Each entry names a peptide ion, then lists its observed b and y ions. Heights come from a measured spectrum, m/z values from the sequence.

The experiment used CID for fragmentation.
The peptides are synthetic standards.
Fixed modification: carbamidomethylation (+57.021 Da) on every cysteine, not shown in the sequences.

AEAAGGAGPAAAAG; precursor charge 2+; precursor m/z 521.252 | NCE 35
```
1. mz 201.0870 | y 0.100 | annotation b2
2. mz 218.1135 | y 0.100 | annotation y3
3. mz 272.1241 | y 0.233 | annotation b3
4. mz 289.1506 | y 0.067 | annotation y4
5. mz 343.1612 | y 0.433 | annotation b4
6. mz 400.1827 | y 0.167 | annotation b5
7. mz 457.2405 | y 0.300 | annotation y6
8. mz 514.2620 | y 0.367 | annotation y7
9. mz 528.2413 | y 0.167 | annotation b7
10. mz 585.2991 | y 0.233 | annotation y8
11. mz 642.3206 | y 0.200 | annotation y9
12. mz 699.3420 | y 0.766 | annotation y10
13. mz 753.3526 | y 0.167 | annotation b10
14. mz 770.3792 | y 0.233 | annotation y11
15. mz 824.3897 | y 0.367 | annotation b11
16. mz 895.4268 | y 1.000 | annotation b12
```

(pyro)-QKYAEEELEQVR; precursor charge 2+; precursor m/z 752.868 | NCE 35
```
1. mz 240.1343 | y 0.070 | annotation b2
2. mz 274.1874 | y 0.040 | annotation y2
3. mz 402.2459 | y 0.230 | annotation y3
4. mz 403.1976 | y 0.170 | annotation b3
5. mz 474.2347 | y 0.180 | annotation b4
6. mz 487.7269 | y 0.020 | annotation b8^2
7. mz 531.2885 | y 0.450 | annotation y4
8. mz 603.2773 | y 0.140 | annotation b5
9. mz 633.3041 | y 0.030 | annotation y10^2
10. mz 644.3726 | y 0.550 | annotation y5
11. mz 697.3515 | y 0.010 | annotation y11^2
12. mz 732.3199 | y 0.060 | annotation b6
13. mz 773.4152 | y 0.640 | annotation y6
14. mz 861.3625 | y 0.100 | annotation b7
15. mz 902.4578 | y 1.000 | annotation y7
16. mz 974.4465 | y 0.120 | annotation b8
17. mz 1031.5004 | y 0.690 | annotation y8
18. mz 1102.5375 | y 0.500 | annotation y9
19. mz 1103.4891 | y 0.280 | annotation b9
20. mz 1231.5477 | y 0.060 | annotation b10
21. mz 1265.6008 | y 0.310 | annotation y10
22. mz 1330.6161 | y 0.090 | annotation b11
```

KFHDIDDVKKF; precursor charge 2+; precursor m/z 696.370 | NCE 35
```
1. mz 276.1707 | y 0.070 | annotation b2
2. mz 294.1812 | y 0.270 | annotation y2
3. mz 413.2296 | y 0.070 | annotation b3
4. mz 422.2762 | y 0.080 | annotation y3
5. mz 485.7351 | y 0.030 | annotation b8^2
6. mz 521.3446 | y 0.240 | annotation y4
7. mz 528.2565 | y 0.210 | annotation b4
8. mz 549.7825 | y 0.140 | annotation b9^2
9. mz 558.7878 | y 0.280 | annotation y9^2
10. mz 613.8300 | y 1.000 | annotation b10^2
11. mz 632.3220 | y 0.490 | annotation y10^2
12. mz 636.3715 | y 0.180 | annotation y5
13. mz 641.3406 | y 0.110 | annotation b5
14. mz 751.3985 | y 0.080 | annotation y6
15. mz 756.3675 | y 0.230 | annotation b6
16. mz 864.4825 | y 0.190 | annotation y7
17. mz 871.3945 | y 0.510 | annotation b7
18. mz 970.4629 | y 0.500 | annotation b8
19. mz 979.5095 | y 0.150 | annotation y8
20. mz 1098.5579 | y 0.500 | annotation b9
21. mz 1116.5684 | y 0.150 | annotation y9
22. mz 1263.6368 | y 0.060 | annotation y10
```

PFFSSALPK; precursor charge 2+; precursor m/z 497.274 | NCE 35
```
1. mz 244.1656 | y 0.130 | annotation y2
2. mz 245.1284 | y 0.300 | annotation b2
3. mz 357.2496 | y 0.020 | annotation y3
4. mz 392.1969 | y 0.090 | annotation b3
5. mz 428.2867 | y 0.020 | annotation y4
6. mz 479.2289 | y 0.030 | annotation b4
7. mz 515.3188 | y 0.050 | annotation y5
8. mz 602.3508 | y 0.220 | annotation y6
9. mz 637.2980 | y 0.030 | annotation b6
10. mz 749.4192 | y 1.000 | annotation y7
11. mz 750.3821 | y 0.440 | annotation b7
12. mz 896.4876 | y 0.170 | annotation y8
```

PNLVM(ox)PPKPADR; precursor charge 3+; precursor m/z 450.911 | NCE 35
```
1. mz 175.1190 | y 0.194 | annotation y1
2. mz 212.1030 | y 0.365 | annotation b2
3. mz 229.6215 | y 0.043 | annotation y4^2
4. mz 293.6690 | y 0.032 | annotation y5^2
5. mz 325.1870 | y 0.140 | annotation b3
6. mz 342.1954 | y 0.065 | annotation y6^2
7. mz 361.1830 | y 0.043 | annotation y3
8. mz 390.7218 | y 0.301 | annotation y7^2
9. mz 424.2554 | y 0.247 | annotation b4
10. mz 458.2358 | y 0.194 | annotation y4
11. mz 464.2395 | y 0.656 | annotation y8^2
12. mz 495.7757 | y 0.054 | annotation b9^2
13. mz 513.7737 | y 0.505 | annotation y9^2
14. mz 531.2943 | y 0.054 | annotation b10^2
15. mz 570.3157 | y 1.000 | annotation y10^2
16. mz 571.2908 | y 0.946 | annotation b5
17. mz 586.3307 | y 0.065 | annotation y5
18. mz 588.8077 | y 0.108 | annotation b11^2
19. mz 627.3372 | y 0.538 | annotation y11^2
20. mz 683.3835 | y 0.065 | annotation y6
21. mz 765.3964 | y 0.021 | annotation b7
22. mz 780.4363 | y 0.237 | annotation y7
23. mz 893.4913 | y 0.011 | annotation b8
24. mz 927.4717 | y 0.021 | annotation y8
```

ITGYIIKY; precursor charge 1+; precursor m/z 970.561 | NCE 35
```
1. mz 310.1761 | y 0.070 | annotation y2
2. mz 423.2602 | y 0.120 | annotation y3
3. mz 435.2238 | y 0.510 | annotation b4
4. mz 536.3442 | y 0.070 | annotation y4
5. mz 548.3079 | y 1.000 | annotation b5
6. mz 661.3920 | y 0.650 | annotation b6
7. mz 699.4076 | y 0.030 | annotation y5
8. mz 756.4291 | y 0.130 | annotation y6
9. mz 789.4869 | y 0.320 | annotation b7
10. mz 857.4767 | y 0.040 | annotation y7
```

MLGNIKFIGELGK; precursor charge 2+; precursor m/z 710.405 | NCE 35
```
1. mz 204.1343 | y 0.020 | annotation y2
2. mz 245.1318 | y 0.110 | annotation b2
3. mz 302.1533 | y 0.160 | annotation b3
4. mz 317.2183 | y 0.140 | annotation y3
5. mz 402.7255 | y 0.010 | annotation b7^2
6. mz 416.1962 | y 0.010 | annotation b4
7. mz 446.2609 | y 0.080 | annotation y4
8. mz 487.7782 | y 0.010 | annotation b9^2
9. mz 503.2824 | y 0.830 | annotation y5
10. mz 529.2803 | y 0.010 | annotation b5
11. mz 559.8320 | y 0.140 | annotation y10^2
12. mz 588.3428 | y 1.000 | annotation y11^2
13. mz 608.8416 | y 0.030 | annotation b11^2
14. mz 616.3665 | y 0.260 | annotation y6
15. mz 637.3523 | y 0.030 | annotation b12^2
16. mz 644.8848 | y 0.200 | annotation y12^2
17. mz 657.3752 | y 0.240 | annotation b6
18. mz 763.4349 | y 0.590 | annotation y7
19. mz 804.4437 | y 0.120 | annotation b7
20. mz 891.5298 | y 0.020 | annotation y8
21. mz 917.5277 | y 0.280 | annotation b8
22. mz 974.5492 | y 0.070 | annotation b9
23. mz 1004.6139 | y 0.010 | annotation y9
24. mz 1103.5918 | y 0.110 | annotation b10
25. mz 1118.6569 | y 0.030 | annotation y10
26. mz 1175.6783 | y 0.290 | annotation y11
27. mz 1216.6758 | y 0.130 | annotation b11
28. mz 1273.6973 | y 0.060 | annotation b12
29. mz 1288.7623 | y 0.010 | annotation y12
```

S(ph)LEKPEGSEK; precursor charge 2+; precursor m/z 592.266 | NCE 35
```
1. mz 275.1294 | y 0.060 | annotation y5^2
2. mz 276.1554 | y 0.060 | annotation y2
3. mz 281.0897 | y 0.110 | annotation b2
4. mz 318.1436 | y 0.030 | annotation b5^2
5. mz 323.6558 | y 0.030 | annotation y6^2
6. mz 363.1874 | y 0.060 | annotation y3
7. mz 387.7032 | y 0.200 | annotation y7^2
8. mz 410.1323 | y 0.310 | annotation b3
9. mz 411.1757 | y 0.140 | annotation b7^2
10. mz 420.2089 | y 0.370 | annotation y4
11. mz 452.2245 | y 0.300 | annotation y8^2
12. mz 508.7666 | y 0.500 | annotation y9^2
13. mz 519.2130 | y 0.180 | annotation b9^2
14. mz 538.2272 | y 0.100 | annotation b4
15. mz 549.2515 | y 0.160 | annotation y5
16. mz 646.3043 | y 1.000 | annotation y6
17. mz 764.3226 | y 0.160 | annotation b6
18. mz 774.3992 | y 0.810 | annotation y7
19. mz 821.3441 | y 0.050 | annotation b7
20. mz 903.4418 | y 0.120 | annotation y8
21. mz 908.3761 | y 0.070 | annotation b8
22. mz 1037.4187 | y 0.180 | annotation b9
```

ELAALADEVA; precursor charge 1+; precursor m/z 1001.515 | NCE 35
```
1. mz 498.2922 | y 0.020 | annotation b5
2. mz 569.3293 | y 0.040 | annotation b6
3. mz 617.3141 | y 0.020 | annotation y6
4. mz 684.3563 | y 0.060 | annotation b7
5. mz 688.3512 | y 0.020 | annotation y7
6. mz 759.3883 | y 0.010 | annotation y8
7. mz 813.3989 | y 0.280 | annotation b8
8. mz 912.4673 | y 1.000 | annotation b9
```

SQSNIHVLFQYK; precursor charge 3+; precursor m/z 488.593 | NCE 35
```
1. mz 216.0979 | y 0.070 | annotation b2
2. mz 467.7609 | y 0.070 | annotation y7^2
3. mz 524.3029 | y 0.010 | annotation y8^2
4. mz 581.3244 | y 0.070 | annotation y9^2
5. mz 585.3031 | y 0.020 | annotation y4
6. mz 624.8404 | y 1.000 | annotation y10^2
7. mz 688.8697 | y 0.010 | annotation y11^2
8. mz 698.3872 | y 0.040 | annotation y5
9. mz 797.4556 | y 0.020 | annotation y6
```

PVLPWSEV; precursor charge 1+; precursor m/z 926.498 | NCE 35
```
1. mz 520.2402 | y 0.020 | annotation y4
2. mz 593.3446 | y 0.060 | annotation b5
3. mz 617.2930 | y 1.000 | annotation y5
4. mz 680.3766 | y 0.110 | annotation b6
5. mz 730.3770 | y 0.270 | annotation y6
6. mz 809.4192 | y 0.230 | annotation b7
```